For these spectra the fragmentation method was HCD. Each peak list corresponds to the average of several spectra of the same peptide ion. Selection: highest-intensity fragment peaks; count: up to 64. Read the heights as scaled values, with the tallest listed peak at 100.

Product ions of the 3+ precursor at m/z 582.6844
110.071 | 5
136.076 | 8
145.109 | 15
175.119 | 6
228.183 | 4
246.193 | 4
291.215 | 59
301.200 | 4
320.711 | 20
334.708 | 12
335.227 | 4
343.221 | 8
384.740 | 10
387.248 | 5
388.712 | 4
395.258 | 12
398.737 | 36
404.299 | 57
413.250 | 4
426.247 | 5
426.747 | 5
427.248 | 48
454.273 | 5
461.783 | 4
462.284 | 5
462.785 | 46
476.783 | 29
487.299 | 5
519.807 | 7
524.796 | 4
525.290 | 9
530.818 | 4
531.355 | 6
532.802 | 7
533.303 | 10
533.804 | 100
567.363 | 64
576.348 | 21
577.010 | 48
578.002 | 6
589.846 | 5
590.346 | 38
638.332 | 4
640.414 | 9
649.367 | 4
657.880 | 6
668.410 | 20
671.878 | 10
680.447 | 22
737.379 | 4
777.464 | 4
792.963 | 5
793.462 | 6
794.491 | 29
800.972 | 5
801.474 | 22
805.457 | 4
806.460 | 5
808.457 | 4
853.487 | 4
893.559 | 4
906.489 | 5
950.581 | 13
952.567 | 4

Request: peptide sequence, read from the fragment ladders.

The neutral mass is 1745.031 Da for the 3+ precursor at m/z 582.6844.

y series (read from the C-terminus; start 19.018, water plus a proton):
y1 291.215: +272.197 = K(+144.10)
y2 404.299: +113.084 = L/I
y3 567.363: +163.064 = Y
y4 680.447: +113.084 = L/I
y5 794.491: +114.044 = N
y6 893.559: +99.068 = V
y7 950.581: +57.022 = G
From the last y ion up to MH+: 795.46 = a gap that this step does not resolve

b ions in order from the N-terminus, measured from a proton (1.007):
b2 531.355: +530.348 = maybe K(+144.10) + N, after taking off the terminal +144.10; order not shown
b3 668.410: +137.055 = H
b5 853.487: +185.077 = maybe A + N, or G + Q; order not shown

Between the cleavages of b 668.410 and y 950.581, by the precursor mass: 128.05 = Q

That gives [gap 530.348]HQGVNLYLK[iTRAQ4plex]; these steps do not settle the rest. I and L are not distinguished.

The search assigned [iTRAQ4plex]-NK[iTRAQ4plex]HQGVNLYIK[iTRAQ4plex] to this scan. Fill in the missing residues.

530.348 = [iTRAQ4plex]-NK[iTRAQ4plex] (calculated 530.342)
The whole peptide comes to 1745.031 Da, against 1745.031 measured.

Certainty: 99%
Identified fragments: immonium H = 110.071, immonium Y = 136.076, intact tag = 145.109, y1 = 291.215, b3^2 = 334.708, b4^2 = 398.737, y2 = 404.299, b5^2 = 427.248, b6^2 = 476.783, b7-18^2 = 524.796, b7-17^2 = 525.290, b2 = 531.355, b7^2 = 533.804, y3 = 567.363, p-17^3 = 577.010, b8^2 = 590.346, a3 = 640.414, b3 = 668.410, b9^2 = 671.878, y4 = 680.447, y5-17 = 777.464, y5 = 794.491, b5 = 853.487, y6 = 893.559, y7 = 950.581